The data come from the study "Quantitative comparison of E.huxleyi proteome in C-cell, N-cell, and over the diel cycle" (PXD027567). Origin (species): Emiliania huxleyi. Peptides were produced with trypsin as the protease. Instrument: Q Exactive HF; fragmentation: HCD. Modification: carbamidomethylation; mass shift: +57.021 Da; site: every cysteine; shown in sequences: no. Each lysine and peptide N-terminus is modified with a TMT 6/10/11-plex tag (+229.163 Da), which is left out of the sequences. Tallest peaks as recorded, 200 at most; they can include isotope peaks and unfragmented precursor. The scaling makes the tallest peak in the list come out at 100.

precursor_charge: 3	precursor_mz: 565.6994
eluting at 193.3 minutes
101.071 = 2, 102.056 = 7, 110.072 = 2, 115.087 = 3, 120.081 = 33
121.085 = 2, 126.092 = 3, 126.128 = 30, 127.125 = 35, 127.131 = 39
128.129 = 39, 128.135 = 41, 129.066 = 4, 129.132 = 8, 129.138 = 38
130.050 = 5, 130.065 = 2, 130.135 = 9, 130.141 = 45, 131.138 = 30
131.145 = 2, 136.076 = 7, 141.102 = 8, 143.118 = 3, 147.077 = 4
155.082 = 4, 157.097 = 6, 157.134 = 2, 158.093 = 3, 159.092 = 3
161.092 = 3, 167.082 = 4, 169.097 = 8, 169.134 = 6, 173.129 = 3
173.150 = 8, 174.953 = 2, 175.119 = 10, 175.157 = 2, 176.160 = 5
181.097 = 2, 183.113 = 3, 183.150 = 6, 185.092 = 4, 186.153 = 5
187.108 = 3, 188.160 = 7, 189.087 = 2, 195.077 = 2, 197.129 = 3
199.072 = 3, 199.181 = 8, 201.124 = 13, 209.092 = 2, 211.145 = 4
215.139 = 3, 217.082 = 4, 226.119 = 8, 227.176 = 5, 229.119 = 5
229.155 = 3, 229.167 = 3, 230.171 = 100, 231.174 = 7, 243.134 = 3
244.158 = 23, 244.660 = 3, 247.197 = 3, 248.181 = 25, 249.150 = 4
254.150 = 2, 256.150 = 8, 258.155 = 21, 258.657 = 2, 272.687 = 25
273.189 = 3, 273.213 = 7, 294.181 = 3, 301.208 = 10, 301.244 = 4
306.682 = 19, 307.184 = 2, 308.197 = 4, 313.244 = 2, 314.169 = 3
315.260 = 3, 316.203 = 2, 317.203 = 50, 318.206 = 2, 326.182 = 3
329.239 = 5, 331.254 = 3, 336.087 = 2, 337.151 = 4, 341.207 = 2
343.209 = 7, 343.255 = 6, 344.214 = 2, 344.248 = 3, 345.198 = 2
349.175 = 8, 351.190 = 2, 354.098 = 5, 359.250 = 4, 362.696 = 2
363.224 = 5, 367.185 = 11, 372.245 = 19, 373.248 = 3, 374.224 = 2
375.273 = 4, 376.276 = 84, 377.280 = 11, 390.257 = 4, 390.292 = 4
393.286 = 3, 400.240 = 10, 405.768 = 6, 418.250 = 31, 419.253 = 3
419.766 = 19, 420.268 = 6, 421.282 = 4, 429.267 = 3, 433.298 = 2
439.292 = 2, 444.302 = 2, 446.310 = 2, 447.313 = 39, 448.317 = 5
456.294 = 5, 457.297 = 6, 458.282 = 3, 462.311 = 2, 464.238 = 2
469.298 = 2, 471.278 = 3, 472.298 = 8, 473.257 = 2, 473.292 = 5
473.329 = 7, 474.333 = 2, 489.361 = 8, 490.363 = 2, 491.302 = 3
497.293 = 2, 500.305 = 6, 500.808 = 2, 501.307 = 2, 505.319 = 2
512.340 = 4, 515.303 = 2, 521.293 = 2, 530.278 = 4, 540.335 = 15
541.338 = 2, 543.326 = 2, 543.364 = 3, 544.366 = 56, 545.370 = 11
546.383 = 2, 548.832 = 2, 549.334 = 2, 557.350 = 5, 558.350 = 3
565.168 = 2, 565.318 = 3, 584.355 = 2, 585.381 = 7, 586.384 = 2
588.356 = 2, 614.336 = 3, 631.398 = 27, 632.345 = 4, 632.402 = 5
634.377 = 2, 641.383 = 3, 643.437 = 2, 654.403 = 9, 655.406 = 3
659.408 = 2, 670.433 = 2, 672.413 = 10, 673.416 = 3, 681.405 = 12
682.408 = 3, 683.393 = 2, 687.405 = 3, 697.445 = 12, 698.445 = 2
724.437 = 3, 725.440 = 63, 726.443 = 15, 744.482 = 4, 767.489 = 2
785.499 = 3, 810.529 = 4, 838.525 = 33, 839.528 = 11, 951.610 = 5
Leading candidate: STPPLLLLSPAK (confidence 99%)
Modifications: only the fixed ones
Calculated monoisotopic mass: 1694.0748 Da
Precursor mass error: +0.9 ppm
Cleavages seen: 10 of 11
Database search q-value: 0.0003
Residues whose order the peaks leave open: P4-L5
Fragment assignments:
230.171: cleaved tag
376.276: y1
725.440: b5
544.366: y3
317.203: b1
130.141: reporter ion
128.135: reporter ion
447.313: y2
128.129: reporter ion
127.131: reporter ion
129.138: reporter ion
127.125: reporter ion
838.525: b6
418.250: b2
131.138: reporter ion
126.128: reporter ion
631.398: y4
272.687: y3++
726.443: b5 isotope
697.445: a5
377.280: y1 isotope
839.528: b6 isotope
545.370: y3 isotope
400.240: b2-H2O
130.135: reporter ion
129.132: reporter ion
231.174: cleaved tag isotope
448.317: y2 isotope
951.610: b7
632.402: y4 isotope
390.257: a2
744.482: y5
810.529: a6
421.282: PPLL internal
308.197: PPL internal
359.250: y1-NH3
273.189: y3++ isotope
419.253: b2 isotope
515.303: b3
698.445: a5 isotope
316.203: y4++
497.293: b3-H2O
318.206: b1 isotope
131.145: reporter ion